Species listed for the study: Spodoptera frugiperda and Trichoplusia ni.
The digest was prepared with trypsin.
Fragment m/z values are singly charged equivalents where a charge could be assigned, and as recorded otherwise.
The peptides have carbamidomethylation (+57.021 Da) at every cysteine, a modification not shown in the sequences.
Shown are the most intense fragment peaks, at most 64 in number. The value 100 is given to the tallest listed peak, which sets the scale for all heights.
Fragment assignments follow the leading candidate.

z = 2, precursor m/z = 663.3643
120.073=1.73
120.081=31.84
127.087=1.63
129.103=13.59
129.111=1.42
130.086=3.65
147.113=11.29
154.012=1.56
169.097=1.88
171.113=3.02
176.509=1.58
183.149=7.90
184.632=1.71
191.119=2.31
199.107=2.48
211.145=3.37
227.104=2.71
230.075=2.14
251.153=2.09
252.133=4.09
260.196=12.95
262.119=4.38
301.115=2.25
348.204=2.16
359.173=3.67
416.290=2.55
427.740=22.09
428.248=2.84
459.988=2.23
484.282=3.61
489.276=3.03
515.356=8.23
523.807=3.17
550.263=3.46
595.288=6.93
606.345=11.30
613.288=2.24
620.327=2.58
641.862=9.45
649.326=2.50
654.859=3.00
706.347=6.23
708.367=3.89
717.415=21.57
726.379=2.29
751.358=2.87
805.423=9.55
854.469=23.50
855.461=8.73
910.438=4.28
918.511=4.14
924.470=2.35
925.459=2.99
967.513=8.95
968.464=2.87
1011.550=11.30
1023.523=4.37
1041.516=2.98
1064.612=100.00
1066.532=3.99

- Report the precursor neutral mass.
  In daltons, 1324.714, from (m/z − 1.00728) × 2.

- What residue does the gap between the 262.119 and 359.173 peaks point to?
  Taking the difference yields 97.054, in agreement with proline (P), residue mass 97.053.

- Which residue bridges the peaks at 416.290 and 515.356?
  The gap equals 99.066 and corresponds to valine (V), which has a residue mass of 99.068.

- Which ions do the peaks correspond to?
  147.11 is y1 +K, 260.20 is y2 +L, 416.29 is y4 +GV, 515.36 is y5 +V, 717.42 is y7 +SD, 854.47 is y8 +H, 427.74 is y8++, 484.28 is y9++ +L, 1064.61 is y10 +P, 606.35 is y11++ +F, 262.12 is b2 +(+43.01)-AF, 359.17 is b3 +P, 910.44 is b8, 1066.53 is b10 +GV, 129.10 is y1-H2O, 130.09 is y1-NH3, 523.81 is y10-H2O++, 654.86 is precursor-NH3++, 183.15 is PL-CO internal, 211.15 is PL internal, 251.15 is LH internal, 348.20 is PLH internal, 550.26 is PLHSD internal, 120.08 is imm(F)

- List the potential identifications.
  (+43.01)-AFPLHSDVGVLK
ID confidence: 0.85

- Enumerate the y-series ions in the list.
  y1, y2, y4, y5, y7, y8, y9, y10 and y11.

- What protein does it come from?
  Coatomer subunit delta (LOC118276647, A0A9R0DYC7, Spodoptera frugiperda), residues 348 to 359 (not unique: other genes encoding it, 2).